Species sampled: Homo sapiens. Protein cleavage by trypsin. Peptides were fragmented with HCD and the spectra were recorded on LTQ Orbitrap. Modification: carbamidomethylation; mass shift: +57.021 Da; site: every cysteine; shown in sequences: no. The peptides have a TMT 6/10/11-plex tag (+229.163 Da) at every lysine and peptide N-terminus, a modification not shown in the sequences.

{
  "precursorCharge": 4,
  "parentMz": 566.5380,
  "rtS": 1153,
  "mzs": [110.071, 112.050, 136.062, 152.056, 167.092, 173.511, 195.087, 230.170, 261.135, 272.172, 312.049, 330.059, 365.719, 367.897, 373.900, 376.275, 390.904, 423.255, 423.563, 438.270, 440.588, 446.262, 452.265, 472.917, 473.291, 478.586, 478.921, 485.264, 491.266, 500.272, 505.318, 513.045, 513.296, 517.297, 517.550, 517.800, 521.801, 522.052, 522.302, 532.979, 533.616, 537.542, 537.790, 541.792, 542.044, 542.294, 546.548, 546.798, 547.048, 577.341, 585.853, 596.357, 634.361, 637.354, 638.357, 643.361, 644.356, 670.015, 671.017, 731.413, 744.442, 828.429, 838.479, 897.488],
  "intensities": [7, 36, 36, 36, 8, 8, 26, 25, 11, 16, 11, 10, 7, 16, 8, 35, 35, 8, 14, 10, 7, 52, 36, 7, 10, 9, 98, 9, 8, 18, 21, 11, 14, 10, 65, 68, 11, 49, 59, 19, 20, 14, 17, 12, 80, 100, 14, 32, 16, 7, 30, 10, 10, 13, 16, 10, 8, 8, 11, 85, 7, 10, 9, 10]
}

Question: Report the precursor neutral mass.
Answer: First m/z − 1.00728, then × 4: 2262.123 Da.

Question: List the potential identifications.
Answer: GEATKRS[Phospho]PS[Phospho]PEEK (confidence 0.98)

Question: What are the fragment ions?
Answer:
| m/z | ion |
|---|---|
| 376.275 | y1 +K |
| 505.318 | y2 +E |
| 634.361 | y3 +E |
| 731.413 | y4 +P |
| 473.291 | b5^2 |
| 367.897 | b6^3 +R |
| 423.563 | b7^3 +S[Phospho] |
| 897.488 | y6-H3PO4 |
| 585.853 | b7-H3PO4^2 |
| 542.044 | precursor-H3PO4^4 |
| 230.170 | tag ion |
| 542.294 | precursor-H3PO4^4 M+1 |

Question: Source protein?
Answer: DnaJ homolog subfamily B member 2 (DNAJB2, P25686), residues 305 to 317.

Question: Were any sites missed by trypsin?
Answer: 2, after K5 and R6.

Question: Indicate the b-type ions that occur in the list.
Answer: b5, b6 and b7.

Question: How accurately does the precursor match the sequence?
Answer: Compared with the calculated m/z (566.5389), the error amounts to -1.7 ppm.